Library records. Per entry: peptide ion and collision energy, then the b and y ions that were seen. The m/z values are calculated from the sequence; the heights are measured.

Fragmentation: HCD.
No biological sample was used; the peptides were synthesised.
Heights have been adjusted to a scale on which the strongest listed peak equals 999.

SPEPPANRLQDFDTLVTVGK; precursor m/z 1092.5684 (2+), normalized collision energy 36
147.113	197	y1
185.092	340	b2
204.134	999	y2
303.203	374	y3
314.135	339	b3
404.250	632	y4
411.187	45	b4
503.319	141	y5
603.299	76	b11++
676.833	34	b12++
717.451	55	y7
734.347	298	b13++
784.871	349	b14++
841.413	132	b15++
849.421	40	b8
936.005	180	y17++
962.505	44	b9
1090.564	122	b10
1205.591	325	b11
1352.659	69	b12
1467.686	386	b13
1568.734	174	b14
1681.818	105	b15
1780.886	70	b16

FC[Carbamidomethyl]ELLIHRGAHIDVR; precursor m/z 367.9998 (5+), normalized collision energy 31
175.119	133	y1
251.653	10	y4++
274.187	999	y2
308.106	182	b2
320.182	51	y5++
354.197	277	y9+++
389.214	245	y3
391.892	270	y10+++
429.586	84	y11+++
437.149	210	b3
462.262	38	y8++
467.281	23	y12+++
502.298	130	y4
530.792	271	y9++
550.233	45	b4
587.334	105	y10++
639.357	10	y5
643.876	52	y11++
767.416	39	y7

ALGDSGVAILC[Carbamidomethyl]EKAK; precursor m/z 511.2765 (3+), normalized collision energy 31
147.113	275	y1
185.128	396	b2
218.150	65	y2
242.150	65	b3
346.245	54	y3
357.177	37	b4
374.705	46	y6++
431.247	43	y7++
466.765	85	y8++
516.299	39	y9++
544.810	87	y10++
588.326	252	y11++
600.299	111	b7
635.318	275	y5
645.840	98	y12++
671.336	40	b8
674.350	999	y13++
730.893	80	y14++
748.402	414	y6
861.486	266	y7
932.523	484	y8
1031.592	40	y9
1088.613	41	y10

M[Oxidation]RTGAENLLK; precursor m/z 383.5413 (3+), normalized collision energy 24
147.113	727	y1
187.144	44	y3++
231.610	63	b4++
244.166	272	y4++
260.197	678	y2
267.129	79	b5++
304.144	665	b2
331.650	161	b6++
344.205	50	y6++
373.281	301	y3
462.213	852	b4
487.324	999	y4
501.291	254	y9++
533.250	968	b5
616.366	680	y5
662.293	239	b6
687.404	80	y6
744.425	62	y7
776.336	267	b7
889.420	50	b8

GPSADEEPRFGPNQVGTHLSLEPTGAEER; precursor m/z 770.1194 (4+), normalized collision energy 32
155.081	427	b2
175.119	373	y1
242.114	80	b3
304.162	222	y2
313.151	38	b4
380.185	134	y7++
428.178	47	b5
504.241	36	y4
561.263	111	y5
601.307	37	y11++
613.306	33	y17+++
626.291	80	b18+++
662.310	122	y6
669.836	118	y12++
692.996	42	b20+++
741.834	49	b14++
759.363	999	y7
791.368	86	b15++
819.879	53	b16++
870.403	136	b17++
882.424	80	b26+++
888.406	233	y8
968.453	47	b28+++
1001.490	143	y9
1088.522	496	y10
1201.606	183	y11

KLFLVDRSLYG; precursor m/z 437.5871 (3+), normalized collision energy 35
239.103	928	y2
242.186	390	b2
389.255	383	b3
436.771	295	b7++
480.287	999	b8++
502.339	624	b4
536.829	681	b9++
595.320	140	y5
601.407	49	b5
618.361	24	b10++
710.347	596	y6
716.434	37	b6
809.415	102	y7
872.535	18	b7
959.567	170	b8
1072.651	84	b9

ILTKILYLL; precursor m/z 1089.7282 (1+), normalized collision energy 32
227.175	249	b2
328.223	175	b3
456.318	493	b4
569.402	999	b5
682.486	641	b6
845.549	619	b7
958.634	336	b8

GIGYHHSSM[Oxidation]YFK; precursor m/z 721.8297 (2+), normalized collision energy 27
147.113	252	y1
171.113	96	b2
228.134	147	b3
294.181	327	y2
457.245	127	y3
493.711	218	b9++
526.735	742	y8++
528.257	658	b5
575.243	417	b10++
608.266	103	y9++
636.777	999	y10++
648.777	279	b11++
665.315	298	b6
693.319	124	y11++
778.344	435	y6
915.403	748	y7
986.415	101	b9
1052.462	324	y8
1149.478	216	b10
1272.547	196	y10
1296.547	239	b11

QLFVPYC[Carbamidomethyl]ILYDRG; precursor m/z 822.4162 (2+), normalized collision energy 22
232.140	16	y2
242.150	194	b2
347.167	21	y3
389.218	282	b3
488.287	334	b4
510.231	47	y4
578.776	273	y9++
585.340	7	b5
623.315	38	y5
628.311	43	y10++
701.845	16	y11++
736.399	17	y6
748.403	7	b6
758.387	8	y12++
784.900	8	b12++
896.429	30	y7
908.433	2	b7
1021.518	10	b8
1059.493	20	y8
1134.602	8	b9
1156.546	999	y9
1255.614	128	y10
1297.665	2	b10
1402.682	132	y11
1412.692	2	b11
1515.766	4	y12

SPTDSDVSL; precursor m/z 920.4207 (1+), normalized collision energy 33
132.102	4	y1
185.092	206	b2
219.134	47	y2
286.140	122	b3
318.202	14	y3
401.167	495	b4
488.199	176	b5
603.226	999	b6
702.294	250	b7
789.326	57	b8
833.389	29	y8

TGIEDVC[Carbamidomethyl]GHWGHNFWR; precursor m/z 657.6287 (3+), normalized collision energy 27
159.076	138	b2
175.119	49	y1
272.160	152	b3
361.198	22	y2
380.188	17	y5++
401.203	53	b4
408.699	8	y6++
501.738	28	y7++
508.267	28	y3
516.230	41	b5
570.268	53	y8++
598.779	93	y9++
615.298	11	b6
622.310	59	y4
678.794	279	y10++
728.328	238	y11++
732.310	5	b13++
759.369	37	y5
785.841	543	y12++
816.390	109	y6
832.351	3	b8
850.363	999	y13++
898.884	7	b15++
906.905	166	y14++
935.416	159	y15++
1002.469	80	y7
1139.528	12	y8
1196.550	22	y9
1356.580	10	y10

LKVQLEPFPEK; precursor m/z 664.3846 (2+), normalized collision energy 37
147.113	151	y1
242.186	219	b2
276.155	82	y2
309.168	4	y5++
341.255	148	b3
356.224	14	b6++
373.208	999	y3
404.750	8	b7++
469.313	23	b4
520.277	92	y4
607.843	29	y10++
617.329	414	y5
711.440	31	b6
746.372	40	y6
808.493	8	b7
859.456	76	y7
955.561	26	b8
987.515	51	y8
1086.583	109	y9
1214.678	5	y10

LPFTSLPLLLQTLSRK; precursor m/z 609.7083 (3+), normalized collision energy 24
147.113	31	y1
211.144	261	b2
302.692	30	y5++
358.213	94	b3
366.722	26	y6++
390.246	50	y3
423.264	65	y7++
459.260	46	b4
479.806	19	y8++
503.330	59	y4
546.292	36	b5
584.874	159	y10++
604.378	371	y5
641.416	79	y11++
659.376	44	b6
684.932	329	y12++
732.436	133	y6
735.456	521	y13++
808.990	999	y14++
841.006	13	b15++
845.520	80	y7
857.517	278	y15++
869.513	87	b8
958.604	51	y8
982.597	73	b9
1071.688	11	y9
1095.681	18	b10
1168.741	48	y10